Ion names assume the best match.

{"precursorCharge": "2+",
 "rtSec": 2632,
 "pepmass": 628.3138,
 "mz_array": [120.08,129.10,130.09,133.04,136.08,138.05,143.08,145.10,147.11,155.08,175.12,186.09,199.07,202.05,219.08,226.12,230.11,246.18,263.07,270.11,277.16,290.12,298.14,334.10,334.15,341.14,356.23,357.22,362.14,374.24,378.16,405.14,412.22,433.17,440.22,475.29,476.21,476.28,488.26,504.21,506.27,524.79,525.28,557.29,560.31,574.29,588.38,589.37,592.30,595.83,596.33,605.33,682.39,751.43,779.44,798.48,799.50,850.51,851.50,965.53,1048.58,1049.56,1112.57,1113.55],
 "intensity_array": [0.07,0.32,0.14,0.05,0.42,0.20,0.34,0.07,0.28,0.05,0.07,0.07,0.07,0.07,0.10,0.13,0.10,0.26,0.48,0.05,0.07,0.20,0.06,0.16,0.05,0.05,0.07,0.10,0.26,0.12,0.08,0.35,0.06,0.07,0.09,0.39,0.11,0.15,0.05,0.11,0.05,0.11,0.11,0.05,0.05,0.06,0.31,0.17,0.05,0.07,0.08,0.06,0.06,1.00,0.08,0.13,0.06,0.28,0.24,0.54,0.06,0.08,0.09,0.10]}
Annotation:
147.11	y1 +K
246.18	y2 +V
374.24	y3 +Q
475.29	y4 +T
588.38	y5 +L
751.43	y6 +Y
850.51	y7 +V
965.53	y8 +D
1112.57	y9 +M(+15.99)
592.30	y10^2 +A
143.08	b2 +AA
290.12	b3 +M(+15.99)
405.14	b4 +D
504.21	b5 +V
129.10	y1-H2O
130.09	y1-NH3
356.23	y3-H2O
357.22	y3-NH3
226.12	b3-CH4SO
341.14	b4-CH4SO
440.22	b5-CH4SO
595.83	prec-CH4SO^2
219.08	internal AM(+15.99)
230.11	internal TQ
263.07	internal M(+15.99)D
277.16	internal YL
362.14	internal M(+15.99)DV
136.08	imm Y
596.33	prec-CH4SO^2 iso1
Possible peptides:
1. AAM(+15.99)DVYLTQVK isolated at M+1 | very likely
Elemental formula: C55H91N13O18S
Cleavages seen: 10 of 10
From protein: Apolipoprotein A-I (LOC127362115, A0A8P4GDQ8)
Location: 34-44
Measured neutral mass: 1254.613 Da (M+1 peak)
Order not fixed by the main ion series: none

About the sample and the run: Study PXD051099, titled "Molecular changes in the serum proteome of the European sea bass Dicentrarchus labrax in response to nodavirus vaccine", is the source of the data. Source species: Dicentrarchus labrax. Conditions of this sample: material: blood serum. The sample was digested using trypsin. The spectra were recorded on Orbitrap Exploris 480.